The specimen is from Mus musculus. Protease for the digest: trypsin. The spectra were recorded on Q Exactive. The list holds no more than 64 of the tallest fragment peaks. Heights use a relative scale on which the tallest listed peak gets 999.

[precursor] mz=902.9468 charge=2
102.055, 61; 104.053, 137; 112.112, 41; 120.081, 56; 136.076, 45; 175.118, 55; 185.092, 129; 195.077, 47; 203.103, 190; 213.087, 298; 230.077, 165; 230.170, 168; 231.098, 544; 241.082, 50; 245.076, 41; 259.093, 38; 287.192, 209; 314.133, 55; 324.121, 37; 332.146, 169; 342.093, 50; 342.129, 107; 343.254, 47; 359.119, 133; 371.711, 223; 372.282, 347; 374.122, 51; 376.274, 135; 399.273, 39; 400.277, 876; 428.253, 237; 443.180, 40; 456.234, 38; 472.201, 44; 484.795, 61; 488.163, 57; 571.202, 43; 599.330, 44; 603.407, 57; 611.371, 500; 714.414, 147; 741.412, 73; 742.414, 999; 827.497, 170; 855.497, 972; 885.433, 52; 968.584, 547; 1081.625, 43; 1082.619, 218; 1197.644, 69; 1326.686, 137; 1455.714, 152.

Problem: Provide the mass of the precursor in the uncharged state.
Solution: The neutral mass is 1803.879 Da, from (m/z − 1.00728) × 2.

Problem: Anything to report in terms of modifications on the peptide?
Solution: The answer is yes: a TMT 6/10/11-plex tag on the N-terminus.

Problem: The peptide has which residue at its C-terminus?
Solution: It is threonine (T).

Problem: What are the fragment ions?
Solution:
mz,ion
287.192,b1
400.277,b2
611.371,b4
742.414,b5
855.497,b6
968.584,b7
1082.619,b8
1197.644,b9
1326.686,b10
1455.714,b11
102.055,y1-18
231.098,y2-18
332.146,y3-18
372.282,a2
714.414,a5
827.497,a6
230.077,int ND
241.082,int EE-18
245.076,int DE
259.093,int EE
359.119,int NDE
374.122,int DEE
472.201,int LNDE
488.163,int NDEE
104.053,immonium M
230.170,intact tag

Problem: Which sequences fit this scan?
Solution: [TMT6plex]-GIPNMLLNDEETET
Est. probability: 99%

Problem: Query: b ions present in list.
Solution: b1, b2, b4, b5, b6, b7, b8, b9, b10 and b11.